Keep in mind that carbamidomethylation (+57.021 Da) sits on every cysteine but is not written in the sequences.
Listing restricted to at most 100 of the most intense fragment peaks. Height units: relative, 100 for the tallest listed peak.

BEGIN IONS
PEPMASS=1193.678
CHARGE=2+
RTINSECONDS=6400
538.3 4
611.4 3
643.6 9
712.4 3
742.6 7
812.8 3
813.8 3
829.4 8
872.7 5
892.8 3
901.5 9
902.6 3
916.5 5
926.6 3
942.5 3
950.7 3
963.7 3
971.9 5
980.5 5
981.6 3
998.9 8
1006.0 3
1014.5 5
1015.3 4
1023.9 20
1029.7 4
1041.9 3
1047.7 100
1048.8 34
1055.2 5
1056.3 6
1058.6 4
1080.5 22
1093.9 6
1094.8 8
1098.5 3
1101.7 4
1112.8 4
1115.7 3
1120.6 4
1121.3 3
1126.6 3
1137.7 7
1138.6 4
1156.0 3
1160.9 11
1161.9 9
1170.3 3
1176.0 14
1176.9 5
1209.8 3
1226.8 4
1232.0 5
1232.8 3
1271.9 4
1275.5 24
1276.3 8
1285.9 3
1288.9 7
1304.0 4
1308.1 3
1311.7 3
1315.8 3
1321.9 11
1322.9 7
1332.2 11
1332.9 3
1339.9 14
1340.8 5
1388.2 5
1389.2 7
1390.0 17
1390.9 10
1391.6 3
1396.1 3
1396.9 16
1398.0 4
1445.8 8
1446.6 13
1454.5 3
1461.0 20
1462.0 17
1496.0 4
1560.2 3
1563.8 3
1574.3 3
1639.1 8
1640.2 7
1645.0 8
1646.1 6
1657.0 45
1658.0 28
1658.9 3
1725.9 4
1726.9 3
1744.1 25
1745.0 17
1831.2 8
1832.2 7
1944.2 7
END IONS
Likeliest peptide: NILSQSSPVATQIPHAVGAALALK [low, 50%]; NILSQSSPVATQIPHAVGAALAIK [low, 50%]
Observed mass: 2385.341 Da
Fragment matches, assuming the first:
- 538.3: b5-H2O
- 643.6: y7 or b6
- 712.4: b7-H2O
- 742.6: y8
- 926.6: b9
- 950.7: y10
- 1023.9: y21 2+
- 1029.7: y11-H2O
- 1047.7: y11
- 1048.8: y11 isotope
- 1080.5: y22 2+ or b11-H2O
- 1160.9: y12
- 1161.9: y12 isotope
- 1209.8: b12-NH3
- 1226.8: b12
- 1271.9: y13-NH3
- 1288.9: y13
- 1321.9: b13-H2O
- 1339.9: b13
- 1340.8: b13 isotope
- 1390.0: y14
- 1390.9: y14 isotope
- 1461.0: y15
- 1462.0: y15 isotope
- 1639.1: y17-H2O
- 1645.0: b16
- 1646.1: b16 isotope
- 1657.0: y17
- 1658.0: y17 isotope
- 1744.1: b17 or y18
- 1831.2: y19
- 1832.2: y19 isotope

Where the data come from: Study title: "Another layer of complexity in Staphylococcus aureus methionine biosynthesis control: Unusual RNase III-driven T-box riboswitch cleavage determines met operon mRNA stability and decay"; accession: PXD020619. The sample was prepared from Staphylococcus aureus subsp. aureus str. Newman. Sample details: strain: Newman; material: cells; medium: chemically defined medium without methionine; treatment: methionine addition after methionine deprivation; dose: 10 mM methionine; time: 240 min after methionine addition; method: Orbitrap Elite, label-free. The digest was prepared with trypsin. How were the ions fragmented? By CID. MS2 resolution: low (0.5 m/z tolerance).